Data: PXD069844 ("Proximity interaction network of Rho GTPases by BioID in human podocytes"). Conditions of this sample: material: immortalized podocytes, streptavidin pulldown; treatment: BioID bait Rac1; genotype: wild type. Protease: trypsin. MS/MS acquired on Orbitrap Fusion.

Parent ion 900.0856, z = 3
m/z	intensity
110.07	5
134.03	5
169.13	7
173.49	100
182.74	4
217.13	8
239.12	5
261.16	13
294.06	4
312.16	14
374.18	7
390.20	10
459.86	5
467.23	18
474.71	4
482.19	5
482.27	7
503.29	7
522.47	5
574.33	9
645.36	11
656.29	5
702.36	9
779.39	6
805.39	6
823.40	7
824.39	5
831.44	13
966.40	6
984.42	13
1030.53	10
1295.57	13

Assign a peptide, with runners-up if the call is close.
HTEVPTGTC[Carboxymethyl]PVDPFEAQWAALENK (confidence 99%)

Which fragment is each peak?
467.23	b4
312.16	internal-PVD
984.42	b9
261.16	y2
831.44	y7
1295.57	b12
645.36	y6
390.20	y3
1030.53	y9
702.36	y12++
574.33	y5
823.40	b8
503.29	y4
966.40	b9-H2O
805.39	b8-H2O
110.07	imm H
239.12	b2

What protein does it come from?
Protein numb homolog (NUMB, P49757), residues 603 to 626.